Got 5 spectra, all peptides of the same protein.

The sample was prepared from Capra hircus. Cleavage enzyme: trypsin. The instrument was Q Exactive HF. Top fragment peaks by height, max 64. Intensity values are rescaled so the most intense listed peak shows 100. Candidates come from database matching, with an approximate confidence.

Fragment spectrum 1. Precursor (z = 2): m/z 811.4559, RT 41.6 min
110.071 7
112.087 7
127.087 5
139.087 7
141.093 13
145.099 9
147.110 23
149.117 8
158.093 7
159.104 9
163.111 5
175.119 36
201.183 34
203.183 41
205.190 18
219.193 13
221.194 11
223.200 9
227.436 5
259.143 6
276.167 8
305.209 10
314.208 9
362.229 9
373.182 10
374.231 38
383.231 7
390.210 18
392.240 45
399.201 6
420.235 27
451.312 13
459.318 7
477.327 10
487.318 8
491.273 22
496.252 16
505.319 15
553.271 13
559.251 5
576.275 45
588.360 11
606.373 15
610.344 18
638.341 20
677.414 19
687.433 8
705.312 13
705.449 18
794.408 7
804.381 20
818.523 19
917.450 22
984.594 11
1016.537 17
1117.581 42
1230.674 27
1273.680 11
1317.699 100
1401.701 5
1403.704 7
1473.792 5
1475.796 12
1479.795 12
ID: [+304.2054]-SITVLVEGENTR
Match confidence: 99%
Other candidates: -
Interpreted peaks:
110.071 7 unknown
112.087 7 Imm-R-NH3
127.087 5 unknown
139.087 7 unknown
141.093 13 unknown
145.099 9 unknown
147.110 23 unknown
149.117 8 unknown
158.093 7 y1-NH3
159.104 9 unknown
163.111 5 unknown
175.119 36 y1
201.183 34 unknown
203.183 41 unknown
205.190 18 unknown
219.193 13 unknown
221.194 11 unknown
223.200 9 unknown
227.436 5 unknown
259.143 6 y2-NH3
276.167 8 y2
305.209 10 unknown
314.208 9 int ITV
362.229 9 unknown
373.182 10 y3-NH3
374.231 38 unknown
383.231 7 unknown
390.210 18 y3
392.240 45 b1
399.201 6 unknown
420.235 27 unknown
451.312 13 unknown
459.318 7 unknown
477.327 10 a2
487.318 8 b2-H2O
491.273 22 unknown
496.252 16 unknown
505.319 15 b2
553.271 13 unknown
559.251 5 y5-NH3
576.275 45 y5
588.360 11 b3-H2O
606.373 15 b3
610.344 18 unknown
638.341 20 unknown
677.414 19 unknown
687.433 8 b4-H2O
705.312 13 y6
705.449 18 b4
794.408 7 unknown
804.381 20 y7
818.523 19 b5
917.450 22 unknown
984.594 11 unknown
1016.537 17 y9
1117.581 42 y10
1230.674 27 y11
1273.680 11 unknown
1317.699 100 unknown
1401.701 5 unknown
1403.704 7 unknown
1473.792 5 unknown
1475.796 12 unknown
1479.795 12 unknown

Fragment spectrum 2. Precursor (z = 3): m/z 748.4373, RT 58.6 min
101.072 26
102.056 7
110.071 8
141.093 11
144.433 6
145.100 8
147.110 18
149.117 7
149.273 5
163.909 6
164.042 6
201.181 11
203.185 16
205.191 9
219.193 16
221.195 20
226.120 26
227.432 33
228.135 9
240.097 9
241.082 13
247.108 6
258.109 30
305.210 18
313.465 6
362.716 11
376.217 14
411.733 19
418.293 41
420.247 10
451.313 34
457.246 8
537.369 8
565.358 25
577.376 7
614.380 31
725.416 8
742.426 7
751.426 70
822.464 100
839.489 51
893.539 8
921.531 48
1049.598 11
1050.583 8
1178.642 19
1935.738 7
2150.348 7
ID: [+304.2054]-LFADAVQELLPQYK[+304.2054]
Match confidence: 99%
Other candidates: -
Interpreted peaks:
101.072 26 Imm-Q
102.056 7 Imm-E
110.071 8 unknown
141.093 11 unknown
144.433 6 unknown
145.100 8 unknown
147.110 18 unknown
149.117 7 unknown
149.273 5 unknown
163.909 6 unknown
164.042 6 unknown
201.181 11 unknown
203.185 16 unknown
205.191 9 unknown
219.193 16 unknown
221.195 20 unknown
226.120 26 int PQ
227.432 33 unknown
228.135 9 int VQ
240.097 9 int QE-H2O
241.082 13 unknown
247.108 6 unknown
258.109 30 int QE
305.210 18 whole tag
313.465 6 unknown
362.716 11 unknown
376.217 14 unknown
411.733 19 y4-NH3++
418.293 41 b1
420.247 10 y4++
451.313 34 y1
457.246 8 unknown
537.369 8 a2
565.358 25 b2
577.376 7 unknown
614.380 31 y2
725.416 8 y3-NH3
742.426 7 y3
751.426 70 b4
822.464 100 b5
839.489 51 y4
893.539 8 a6
921.531 48 b6
1049.598 11 b7
1050.583 8 unknown
1178.642 19 b8
1935.738 7 unknown
2150.348 7 unknown

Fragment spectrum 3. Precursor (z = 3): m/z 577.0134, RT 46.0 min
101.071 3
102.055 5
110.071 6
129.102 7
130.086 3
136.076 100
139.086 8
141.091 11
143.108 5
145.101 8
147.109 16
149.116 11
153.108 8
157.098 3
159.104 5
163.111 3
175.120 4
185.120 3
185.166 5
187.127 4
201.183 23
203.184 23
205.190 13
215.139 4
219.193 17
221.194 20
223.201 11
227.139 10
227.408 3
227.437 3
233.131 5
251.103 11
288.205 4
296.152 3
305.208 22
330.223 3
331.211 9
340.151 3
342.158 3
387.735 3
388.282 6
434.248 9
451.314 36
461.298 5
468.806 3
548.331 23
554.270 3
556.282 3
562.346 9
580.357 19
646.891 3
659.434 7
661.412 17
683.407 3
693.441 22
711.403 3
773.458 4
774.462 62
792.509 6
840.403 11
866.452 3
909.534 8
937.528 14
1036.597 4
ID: [+42.0106]-ALK[+304.2054]DYVLEK[+304.2054]
Match confidence: 99%
Other candidates: -
Interpreted peaks:
101.071 3 unknown
102.055 5 Imm-E
110.071 6 unknown
129.102 7 unknown
130.086 3 unknown
136.076 100 Imm-Y
139.086 8 unknown
141.091 11 unknown
143.108 5 unknown
145.101 8 unknown
147.109 16 unknown
149.116 11 unknown
153.108 8 unknown
157.098 3 unknown
159.104 5 unknown
163.111 3 unknown
175.120 4 unknown
185.120 3 unknown
185.166 5 unknown
187.127 4 unknown
201.183 23 unknown
203.184 23 unknown
205.190 13 unknown
215.139 4 unknown
219.193 17 unknown
221.194 20 unknown
223.201 11 unknown
227.139 10 b2
227.408 3 unknown
227.437 3 unknown
233.131 5 unknown
251.103 11 unknown
288.205 4 unknown
296.152 3 unknown
305.208 22 unknown
330.223 3 b3++
331.211 9 unknown
340.151 3 unknown
342.158 3 unknown
387.735 3 b4++
388.282 6 unknown
434.248 9 unknown
451.314 36 y1
461.298 5 unknown
468.806 3 unknown
548.331 23 int K[+304.2054]D
554.270 3 unknown
556.282 3 unknown
562.346 9 y2-H2O
580.357 19 y2
646.891 3 unknown
659.434 7 b3
661.412 17 int LK[+304.2054]D
683.407 3 unknown
693.441 22 y3
711.403 3 unknown
773.458 4 unknown
774.462 62 b4
792.509 6 y4
840.403 11 unknown
866.452 3 unknown
909.534 8 a5
937.528 14 b5
1036.597 4 b6

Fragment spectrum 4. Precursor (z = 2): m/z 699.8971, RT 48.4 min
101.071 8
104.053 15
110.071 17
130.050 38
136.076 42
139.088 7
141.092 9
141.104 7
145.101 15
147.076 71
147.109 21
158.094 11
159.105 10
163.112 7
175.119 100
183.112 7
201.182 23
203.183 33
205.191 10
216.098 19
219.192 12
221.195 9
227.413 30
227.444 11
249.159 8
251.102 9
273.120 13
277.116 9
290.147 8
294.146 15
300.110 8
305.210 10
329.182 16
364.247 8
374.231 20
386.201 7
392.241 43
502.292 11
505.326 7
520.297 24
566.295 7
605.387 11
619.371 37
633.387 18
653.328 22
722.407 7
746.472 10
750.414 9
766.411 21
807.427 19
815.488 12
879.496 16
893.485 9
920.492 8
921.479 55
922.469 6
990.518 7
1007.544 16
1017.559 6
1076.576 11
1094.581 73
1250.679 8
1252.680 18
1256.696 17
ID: [+304.2054]-SQLLSYIDR
Match confidence: 99%
Other candidates: -
Interpreted peaks:
101.071 8 Imm-Q
104.053 15 unknown
110.071 17 unknown
130.050 38 unknown
136.076 42 Imm-Y
139.088 7 unknown
141.092 9 unknown
141.104 7 unknown
145.101 15 unknown
147.076 71 unknown
147.109 21 unknown
158.094 11 y1-NH3
159.105 10 unknown
163.112 7 unknown
175.119 100 y1
183.112 7 unknown
201.182 23 unknown
203.183 33 unknown
205.191 10 unknown
216.098 19 unknown
219.192 12 unknown
221.195 9 unknown
227.413 30 unknown
227.444 11 unknown
249.159 8 unknown
251.102 9 unknown
273.120 13 y2-NH3
277.116 9 unknown
290.147 8 y2
294.146 15 unknown
300.110 8 unknown
305.210 10 unknown
329.182 16 unknown
364.247 8 a1
374.231 20 unknown
386.201 7 y3-NH3
392.241 43 b1
502.292 11 b2-H2O
505.326 7 unknown
520.297 24 b2
566.295 7 y4
605.387 11 a3
619.371 37 unknown
633.387 18 b3
653.328 22 y5
722.407 7 unknown
746.472 10 b4
750.414 9 unknown
766.411 21 y6
807.427 19 unknown
815.488 12 b5-H2O
879.496 16 y7
893.485 9 unknown
920.492 8 unknown
921.479 55 unknown
922.469 6 unknown
990.518 7 y8-NH3
1007.544 16 y8
1017.559 6 unknown
1076.576 11 unknown
1094.581 73 unknown
1250.679 8 unknown
1252.680 18 unknown
1256.696 17 unknown

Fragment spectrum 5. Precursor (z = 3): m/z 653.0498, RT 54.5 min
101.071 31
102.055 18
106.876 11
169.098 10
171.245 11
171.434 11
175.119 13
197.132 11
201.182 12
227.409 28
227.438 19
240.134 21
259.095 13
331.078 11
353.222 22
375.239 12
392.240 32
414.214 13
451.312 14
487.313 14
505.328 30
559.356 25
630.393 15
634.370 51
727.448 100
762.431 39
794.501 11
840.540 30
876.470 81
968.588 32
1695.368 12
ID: [+304.2054]-SLEQNIQLPAALLSR
Match confidence: 99%
Other candidates: -
Interpreted peaks:
101.071 31 Imm-Q
102.055 18 Imm-E
106.876 11 unknown
169.098 10 int PA
171.245 11 unknown
171.434 11 unknown
175.119 13 y1
197.132 11 unknown
201.182 12 unknown
227.409 28 unknown
227.438 19 unknown
240.134 21 int PAA
259.095 13 unknown
331.078 11 unknown
353.222 22 unknown
375.239 12 y3
392.240 32 b1
414.214 13 unknown
451.312 14 unknown
487.313 14 b2-H2O
505.328 30 b2
559.356 25 y5
630.393 15 y6
634.370 51 b3
727.448 100 y7
762.431 39 b4
794.501 11 unknown
840.540 30 y8
876.470 81 b5
968.588 32 y9
1695.368 12 unknown

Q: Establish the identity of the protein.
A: DNA replication licensing factor MCM7 (MCM7, A0A452GBA8).

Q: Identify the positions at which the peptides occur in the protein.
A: ALKDYVLEK (2-10), LFADAVQELLPQYK (76-89), SITVLVEGENTR (252-263), SQLLSYIDR (388-396), SLEQNIQLPAALLSR (500-514).

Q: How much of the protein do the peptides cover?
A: The coverage comes to 59 of 719 residues, or 8%.